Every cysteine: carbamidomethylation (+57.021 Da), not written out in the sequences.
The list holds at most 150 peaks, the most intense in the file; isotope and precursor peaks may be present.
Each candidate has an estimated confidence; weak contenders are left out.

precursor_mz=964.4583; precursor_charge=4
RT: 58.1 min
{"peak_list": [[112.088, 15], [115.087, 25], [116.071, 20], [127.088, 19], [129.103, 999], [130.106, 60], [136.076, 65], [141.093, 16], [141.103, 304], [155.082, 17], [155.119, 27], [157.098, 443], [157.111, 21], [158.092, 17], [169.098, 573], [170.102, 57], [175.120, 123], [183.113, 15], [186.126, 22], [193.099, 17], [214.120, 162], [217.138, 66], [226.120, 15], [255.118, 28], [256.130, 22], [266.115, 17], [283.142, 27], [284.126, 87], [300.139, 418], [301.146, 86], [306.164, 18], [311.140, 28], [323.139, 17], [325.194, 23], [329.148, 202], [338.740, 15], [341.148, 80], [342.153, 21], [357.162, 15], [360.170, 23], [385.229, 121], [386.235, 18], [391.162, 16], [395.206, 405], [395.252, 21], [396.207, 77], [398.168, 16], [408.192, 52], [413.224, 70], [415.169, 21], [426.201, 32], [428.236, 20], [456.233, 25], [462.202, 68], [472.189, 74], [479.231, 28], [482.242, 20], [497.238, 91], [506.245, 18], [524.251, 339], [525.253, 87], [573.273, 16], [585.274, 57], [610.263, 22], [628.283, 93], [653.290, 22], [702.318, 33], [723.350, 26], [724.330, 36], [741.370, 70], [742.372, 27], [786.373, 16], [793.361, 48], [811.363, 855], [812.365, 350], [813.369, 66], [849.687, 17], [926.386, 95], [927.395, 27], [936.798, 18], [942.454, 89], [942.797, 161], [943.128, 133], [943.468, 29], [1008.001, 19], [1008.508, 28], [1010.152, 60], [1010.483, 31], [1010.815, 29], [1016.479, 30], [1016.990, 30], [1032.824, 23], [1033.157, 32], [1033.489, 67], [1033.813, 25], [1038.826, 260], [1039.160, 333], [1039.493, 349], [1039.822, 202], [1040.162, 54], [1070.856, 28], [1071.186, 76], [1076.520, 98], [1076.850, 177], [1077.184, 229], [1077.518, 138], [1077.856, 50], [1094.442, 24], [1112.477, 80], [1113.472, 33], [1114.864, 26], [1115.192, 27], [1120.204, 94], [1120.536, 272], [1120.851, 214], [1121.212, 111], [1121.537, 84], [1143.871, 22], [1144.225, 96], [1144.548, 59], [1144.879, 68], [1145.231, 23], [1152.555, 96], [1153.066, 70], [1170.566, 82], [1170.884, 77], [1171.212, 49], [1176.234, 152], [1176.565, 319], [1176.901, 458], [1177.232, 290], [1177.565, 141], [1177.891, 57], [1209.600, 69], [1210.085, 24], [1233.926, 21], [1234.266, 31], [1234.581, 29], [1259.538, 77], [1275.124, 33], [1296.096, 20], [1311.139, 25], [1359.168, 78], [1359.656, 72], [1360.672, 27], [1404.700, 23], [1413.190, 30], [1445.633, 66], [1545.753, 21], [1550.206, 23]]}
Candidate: GVGDPAMISSDTSYLSSRGRMIKWFWDSAEEGYR
Confidence: firm, 99%
Modifications: none | Theoretical neutral mass: 3853.7828 Da | Error: +5.5 ppm | Bonds covered: 18 of 33 | Source protein: 1-aminocyclopropane-1-carboxylate synthase-like protein 1 (ACCS, Q96QU6) | Protein's organism: Homo sapiens | Precursor neutral mass: 3853.804 Da | Order not fixed by the main ion series: G1-V2, S9-D11, T12-K23, G32-Y33
Peak annotations: 129.103 a2; 811.363 y7; 169.098 internal PA; 1176.901 y30^3 iso2; 157.098 b2; 300.139 internal PAM; 395.206 y3; 812.365 y7 iso1; 1039.493 y26^3 iso2; 524.251 y4; 1039.160 y26^3 iso1; 1176.565 y30^3 iso1; 141.103 internal PA-28; 1177.232 y30^3 iso3; 1120.536 y28^3 iso1; 1038.826 y26^3; 1077.184 y27^3 iso2; 329.148 b4; 1039.822 y26^3 iso3; 1076.850 y27^3 iso1; 214.120 b3; 942.797 y23^3 iso1; 1176.234 y30^3; 1077.518 y27^3 iso3; 943.128 y23^3 iso2; 175.120 y1; 1076.520 y27^3; 926.386 y8; 1120.204 y28^3; 628.283 b7; 497.238 b6; 942.454 y23^3; 284.126 internal DPA; 525.253 y4 iso1; 1112.477 y9; 341.148 internal GDPA; 396.207 y3 iso1; 1259.538 y10; 413.224 internal PAMI; 741.370 b8; 813.369 y7 iso2; 1445.633 y11; 136.076 Imm-Y; 130.106 a2 iso1; 170.102 internal PA iso1; 408.192 b5-18; 793.361 y7-18; 724.330 y6; 1113.472 y9 iso1; 426.201 b5; 1413.190 y23^2; 943.468 y23^3 iso3; 311.140 b4-18; 479.231 b6-18; 927.395 y8 iso1; 742.372 b8 iso1; 723.350 b8-18; 610.263 b7-18; 653.290 y5; 1143.871 y29^3; 186.126 a3; 157.111 y1-18; 415.169 internal DPAM; 342.153 internal GDPA iso1; 506.245 y4-18; 158.092 y1-17; 112.088 Imm-R-17

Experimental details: The sample was sourced from Homo sapiens. Enzyme used for proteolysis: trypsin. Fragmentation type: HCD.